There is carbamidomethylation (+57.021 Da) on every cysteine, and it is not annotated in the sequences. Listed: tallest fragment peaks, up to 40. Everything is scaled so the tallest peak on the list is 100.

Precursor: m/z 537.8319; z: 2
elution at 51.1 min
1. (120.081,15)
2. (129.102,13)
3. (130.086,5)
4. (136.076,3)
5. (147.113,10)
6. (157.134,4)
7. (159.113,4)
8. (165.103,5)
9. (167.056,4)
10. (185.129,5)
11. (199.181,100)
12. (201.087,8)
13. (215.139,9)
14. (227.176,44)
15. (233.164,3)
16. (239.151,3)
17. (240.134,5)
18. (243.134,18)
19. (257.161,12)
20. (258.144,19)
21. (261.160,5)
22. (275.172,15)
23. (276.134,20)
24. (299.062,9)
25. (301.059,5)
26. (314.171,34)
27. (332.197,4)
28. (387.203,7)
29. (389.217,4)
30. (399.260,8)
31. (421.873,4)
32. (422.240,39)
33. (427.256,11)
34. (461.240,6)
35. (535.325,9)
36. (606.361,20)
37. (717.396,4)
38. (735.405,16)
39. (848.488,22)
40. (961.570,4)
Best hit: LLLEAIFQK (almost certain, 99%)
Molecular formula: C52H87N11O13
Monoisotopic mass: 1073.6485 Da
Precursor error: +0.7 ppm
Matched intensity: 90%
Source protein: EF-hand calcium-binding domain-containing protein 5 (EFCAB5, A4FU69)
Peak assignments:
* 147.113 = y1
* 275.172 = y2
* 422.240 = y3
* 535.325 = y4
* 606.361 = y5
* 735.405 = y6
* 848.488 = y7
* 961.570 = y8
* 227.176 = b2
* 129.102 = y1-H2O
* 130.086 = y1-NH3
* 257.161 = y2-H2O
* 258.144 = y2-NH3
* 717.396 = y6-H2O
* 199.181 = a2
* 157.134 = int. AI-CO
* 185.129 = int. AI
* 201.087 = int. EA
* 215.139 = int. LE-CO
* 233.164 = int. IF-CO
* 243.134 = int. LE
* 261.160 = int. IF
* 276.134 = int. FQ
* 314.171 = int. LEA
* 332.197 = int. AIF
* 389.217 = int. IFQ
* 427.256 = int. LLEA
* 461.240 = int. EAIF
* 120.081 = F immonium

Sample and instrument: Derived from Homo sapiens. Conditions of this sample: material: ejaculated spermatozoa. The enzyme used for digestion was trypsin. The peptide ions were fragmented by HCD.